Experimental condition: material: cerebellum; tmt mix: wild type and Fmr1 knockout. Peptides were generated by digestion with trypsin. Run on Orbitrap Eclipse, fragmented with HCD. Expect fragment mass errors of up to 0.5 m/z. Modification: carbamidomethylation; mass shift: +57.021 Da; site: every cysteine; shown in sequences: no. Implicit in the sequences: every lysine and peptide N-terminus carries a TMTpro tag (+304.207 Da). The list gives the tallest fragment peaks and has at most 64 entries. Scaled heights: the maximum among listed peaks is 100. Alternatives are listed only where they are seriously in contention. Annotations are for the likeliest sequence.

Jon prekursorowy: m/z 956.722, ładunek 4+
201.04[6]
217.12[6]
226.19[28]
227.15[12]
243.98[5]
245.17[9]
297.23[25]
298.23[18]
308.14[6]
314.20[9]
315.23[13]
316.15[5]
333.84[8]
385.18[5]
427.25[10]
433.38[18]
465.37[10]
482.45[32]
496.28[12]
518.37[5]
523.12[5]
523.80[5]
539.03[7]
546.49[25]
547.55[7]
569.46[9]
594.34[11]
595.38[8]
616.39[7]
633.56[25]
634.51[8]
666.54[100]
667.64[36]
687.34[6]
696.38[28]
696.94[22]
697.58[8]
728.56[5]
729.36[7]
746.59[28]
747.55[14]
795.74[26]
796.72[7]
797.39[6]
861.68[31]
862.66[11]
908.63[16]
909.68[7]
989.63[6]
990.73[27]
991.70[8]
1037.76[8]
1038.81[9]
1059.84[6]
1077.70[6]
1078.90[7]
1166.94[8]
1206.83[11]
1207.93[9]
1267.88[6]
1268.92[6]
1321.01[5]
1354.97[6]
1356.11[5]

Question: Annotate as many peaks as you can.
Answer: y4 (482.45), y5 (569.46), y6 (666.54), y6 2+ (333.84), y8 (908.63), y9 (1037.76), y11 (1267.88), b1 (433.38), b2 (546.49), b3 (633.56), b4 (746.59), b5 (861.68), b6 (990.73), b7 (1077.70), b8 (1206.83), b17 2+ (1078.90), y4-NH3 (465.37), y19-H2O 2+ (1038.81), b4-H2O (728.56), b2 isotope (547.55), b3 isotope (634.51), y6 isotope (667.64), b4 isotope (747.55), b5 isotope (862.66), y8 isotope (909.68), b6 isotope (991.70), b8 isotope (1207.93)

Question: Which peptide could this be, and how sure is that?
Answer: QISIDESENAELPQAPEAENSTEELEPSPPLR - 0.99

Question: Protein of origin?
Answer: Isoform 3 of Inositol 1,4,5-trisphosphate-gated calcium channel ITPR1 (Itpr1, P11881-3), residues 1692 to 1723.

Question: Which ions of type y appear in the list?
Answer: y4, y5, y6, y8, y9 and y11.